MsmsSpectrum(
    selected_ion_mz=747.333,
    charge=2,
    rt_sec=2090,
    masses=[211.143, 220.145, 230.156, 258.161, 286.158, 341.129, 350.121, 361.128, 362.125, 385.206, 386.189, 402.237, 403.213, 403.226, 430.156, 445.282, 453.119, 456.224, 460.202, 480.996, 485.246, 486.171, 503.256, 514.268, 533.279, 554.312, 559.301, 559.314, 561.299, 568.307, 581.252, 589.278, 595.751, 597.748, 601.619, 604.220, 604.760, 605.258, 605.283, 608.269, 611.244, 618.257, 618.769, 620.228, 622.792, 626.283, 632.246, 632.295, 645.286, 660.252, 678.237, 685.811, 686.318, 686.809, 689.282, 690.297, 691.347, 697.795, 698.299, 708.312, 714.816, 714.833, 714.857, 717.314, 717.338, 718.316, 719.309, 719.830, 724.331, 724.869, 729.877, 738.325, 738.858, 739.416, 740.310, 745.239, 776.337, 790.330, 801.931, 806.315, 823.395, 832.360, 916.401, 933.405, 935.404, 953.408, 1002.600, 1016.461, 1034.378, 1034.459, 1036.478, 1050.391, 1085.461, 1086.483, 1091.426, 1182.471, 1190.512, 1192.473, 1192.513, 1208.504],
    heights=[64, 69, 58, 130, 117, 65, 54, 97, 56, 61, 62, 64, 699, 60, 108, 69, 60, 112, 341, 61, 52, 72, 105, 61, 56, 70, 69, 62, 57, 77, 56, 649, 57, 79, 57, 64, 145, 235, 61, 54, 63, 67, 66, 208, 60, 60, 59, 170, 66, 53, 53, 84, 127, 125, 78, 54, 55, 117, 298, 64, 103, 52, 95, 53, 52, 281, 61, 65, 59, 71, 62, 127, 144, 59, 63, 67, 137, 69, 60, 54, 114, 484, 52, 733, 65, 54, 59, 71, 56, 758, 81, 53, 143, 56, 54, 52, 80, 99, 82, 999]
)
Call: VWC(+71.04)TTNEGEPMR, 0.99
Calculated monoisotopic mass: 1492.6439 Da
Share of listed intensity explained: 51%
Bond coverage: 8 of 11
Organism: Homo sapiens
Observed mass: 1492.651 Da
Residues the ladder does not order: G8-E9, P10-R12
Fragment matches:
ion	m/z
a2	258.161
b2	286.158
y3-17	386.189
y3	403.213
NEGE internal	430.156
b3	460.202
y5	589.278
y10-18(2+)	595.751
y10(2+)	604.760
y11-17(2+)	689.282
y11(2+)	697.795
y6	718.316
p-18(2+)	738.325
b6	776.337
y7	832.360
y8-17	916.401
y8	933.405
y9-18	1016.461
y9	1034.459
b9	1091.426
y10-18	1190.512
y10	1208.504

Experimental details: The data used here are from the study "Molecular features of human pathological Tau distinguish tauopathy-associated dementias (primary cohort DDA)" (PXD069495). Species sampled: Homo sapiens. Sample conditions: material: cerebral cortex; clinical group: chronic traumatic encephalopathy; extract: sarkosyl-insoluble fraction. Proteolysis: trypsin. The peptides were measured on timsTOF Pro.